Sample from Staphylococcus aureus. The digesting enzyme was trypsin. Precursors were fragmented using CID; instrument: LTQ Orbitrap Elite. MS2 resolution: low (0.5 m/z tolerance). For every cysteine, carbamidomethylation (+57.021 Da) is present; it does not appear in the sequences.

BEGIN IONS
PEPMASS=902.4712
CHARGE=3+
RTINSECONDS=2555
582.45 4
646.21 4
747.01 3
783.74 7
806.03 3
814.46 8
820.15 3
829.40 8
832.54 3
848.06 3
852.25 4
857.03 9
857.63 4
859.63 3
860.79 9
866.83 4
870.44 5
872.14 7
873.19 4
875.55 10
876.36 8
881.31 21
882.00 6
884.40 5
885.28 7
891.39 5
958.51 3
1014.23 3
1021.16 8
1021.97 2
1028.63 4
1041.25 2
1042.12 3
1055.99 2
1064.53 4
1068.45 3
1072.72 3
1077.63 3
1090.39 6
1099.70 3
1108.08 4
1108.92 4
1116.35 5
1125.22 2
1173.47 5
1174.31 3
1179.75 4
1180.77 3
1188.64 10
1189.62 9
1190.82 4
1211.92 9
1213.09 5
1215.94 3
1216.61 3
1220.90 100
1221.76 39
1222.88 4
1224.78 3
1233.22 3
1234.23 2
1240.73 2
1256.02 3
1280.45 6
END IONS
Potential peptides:
  HKPKATEEQLKTVM(+15.99)ENFVAFVDK - 99%
Mods: oxidation on M14; Monoisotopic mass: 2704.3894 Da; Precursor mass error: +0.9 ppm; Share of listed intensity explained: 29%; Bond coverage: 4 of 22; Precursor neutral mass: 2704.392 Da; Order not shown by the fragments: P3-Q9, L10-M14, E15-K23
Fragment ions:
y9: 1068.45
y14^2+: 829.40
y21^2+: 1220.90
y22^3+: 857.03
y21-H2O^2+: 1211.92